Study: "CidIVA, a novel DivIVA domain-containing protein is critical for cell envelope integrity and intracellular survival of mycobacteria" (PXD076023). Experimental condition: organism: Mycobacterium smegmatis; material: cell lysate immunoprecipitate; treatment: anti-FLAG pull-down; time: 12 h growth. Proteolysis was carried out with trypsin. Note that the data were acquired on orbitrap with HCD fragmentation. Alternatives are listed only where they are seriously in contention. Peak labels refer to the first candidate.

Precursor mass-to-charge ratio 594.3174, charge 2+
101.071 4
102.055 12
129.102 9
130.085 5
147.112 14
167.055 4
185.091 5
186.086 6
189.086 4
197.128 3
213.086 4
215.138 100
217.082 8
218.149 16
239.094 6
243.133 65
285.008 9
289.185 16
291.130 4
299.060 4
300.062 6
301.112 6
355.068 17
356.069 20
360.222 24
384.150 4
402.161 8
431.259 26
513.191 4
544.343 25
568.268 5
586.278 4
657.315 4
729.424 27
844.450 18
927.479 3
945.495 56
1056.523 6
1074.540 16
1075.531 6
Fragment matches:
  147.11 y1 +K
  218.15 y2 +A
  289.19 y3 +A
  360.22 y4 +A
  431.26 y5 +A
  544.34 y6 +L
  729.42 y8 +GQ
  844.45 y9 +N[Deamidated]
  945.50 y10 +T
  1074.54 y11 +E
  243.13 b2 +IE
  129.10 y1-H2O
  130.09 y1-NH3
  927.48 y10-H2O
  1056.52 y11-H2O
  215.14 a2
  186.09 internal-GQ
  189.09 internal-TN[Deamidated]-CO
  217.08 internal-TN[Deamidated]
  301.11 internal-N[Deamidated]GQ
  402.16 internal-TN[Deamidated]GQ
  101.07 Imm-Q
  102.06 Imm-E
Peptide call: IETN[Deamidated]GQLAAAAK - 99%
Theoretical neutral mass: 1186.6194 Da
Bond coverage: 10 of 11
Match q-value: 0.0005
Measured neutral mass: 1186.620 Da
Order not shown by the fragments: G5-Q6